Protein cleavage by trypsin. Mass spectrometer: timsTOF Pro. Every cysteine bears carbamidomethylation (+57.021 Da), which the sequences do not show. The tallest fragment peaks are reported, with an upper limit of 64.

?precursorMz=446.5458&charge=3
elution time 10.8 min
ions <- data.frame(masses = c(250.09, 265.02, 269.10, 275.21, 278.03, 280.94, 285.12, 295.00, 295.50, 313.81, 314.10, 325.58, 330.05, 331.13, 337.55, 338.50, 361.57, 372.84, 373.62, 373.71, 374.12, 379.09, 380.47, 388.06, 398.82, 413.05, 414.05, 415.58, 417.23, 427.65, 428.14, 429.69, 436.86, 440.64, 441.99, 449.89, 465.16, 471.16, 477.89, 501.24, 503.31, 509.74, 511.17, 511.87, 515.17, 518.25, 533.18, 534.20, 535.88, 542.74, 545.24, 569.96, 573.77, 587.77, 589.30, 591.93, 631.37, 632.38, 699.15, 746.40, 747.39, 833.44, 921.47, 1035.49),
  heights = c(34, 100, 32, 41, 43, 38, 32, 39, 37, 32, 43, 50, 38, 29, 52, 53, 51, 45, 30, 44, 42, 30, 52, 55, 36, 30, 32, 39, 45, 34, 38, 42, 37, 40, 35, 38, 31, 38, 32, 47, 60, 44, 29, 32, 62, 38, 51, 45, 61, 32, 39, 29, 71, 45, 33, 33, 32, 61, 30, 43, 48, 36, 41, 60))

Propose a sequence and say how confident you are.
#1 SSQDSSDQDLKK (99%)

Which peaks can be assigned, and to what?
573.77 is y10-NH3++ | 1035.49 is y9 | 503.31 is y4 | 417.23 is y7++ | 373.71 is y6++ | 509.74 is y9-NH3++ | 746.40 is y6 | 275.21 is y2 | 518.25 is y9++ | 833.44 is y7 | 285.12 is b3-H2O | 631.37 is y5

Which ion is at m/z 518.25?
The peak at m/z 518.25 is the ion y9++, which here means the last 9 residues (DSSDQDLKK), charge 2+.

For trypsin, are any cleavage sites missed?
Yes, 1: after K11.

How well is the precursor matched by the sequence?
The theoretical m/z is 446.5442, which gives an error of +3.7 ppm.

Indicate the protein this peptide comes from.
aminomethyltransferase (gcvT, A0A0H3CD57), residues 2 to 13.